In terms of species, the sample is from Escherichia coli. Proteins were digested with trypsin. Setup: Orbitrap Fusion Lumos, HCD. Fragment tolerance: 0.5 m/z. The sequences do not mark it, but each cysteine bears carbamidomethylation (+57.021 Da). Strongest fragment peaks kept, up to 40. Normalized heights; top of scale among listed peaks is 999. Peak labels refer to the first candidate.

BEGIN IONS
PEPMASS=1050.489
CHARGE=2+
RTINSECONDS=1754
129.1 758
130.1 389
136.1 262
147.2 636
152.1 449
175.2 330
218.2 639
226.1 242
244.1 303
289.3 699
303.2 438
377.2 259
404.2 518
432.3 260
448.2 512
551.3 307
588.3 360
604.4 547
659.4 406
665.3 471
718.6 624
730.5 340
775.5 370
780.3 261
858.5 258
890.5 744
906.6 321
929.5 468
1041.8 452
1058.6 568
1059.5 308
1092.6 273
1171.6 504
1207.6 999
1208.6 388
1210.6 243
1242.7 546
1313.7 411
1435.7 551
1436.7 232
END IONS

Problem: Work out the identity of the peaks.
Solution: {"147.2": "y1 +K", "218.2": "y2 +A", "289.3": "y3 +A", "404.2": "y4 +D", "551.3": "y5 +F", "665.3": "y6 +N", "780.3": "y7 +D", "1210.6": "y11", "448.2": "b3 +KYR", "775.5": "b6 +PET", "890.5": "b7 +D", "1092.6": "b9 +MA", "1207.6": "b10 +D", "604.4": "b10(2+)", "1435.7": "b12 +LD", "718.6": "b12(2+)", "906.6": "b15(2+) +NFD", "129.1": "y1-18", "1041.8": "parent-18(2+)", "136.1": "imm(Y)", "1208.6": "b10 13C", "1436.7": "b12 13C"}

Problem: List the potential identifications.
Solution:
1. KYRPETDMADLDNFDAAK: 99%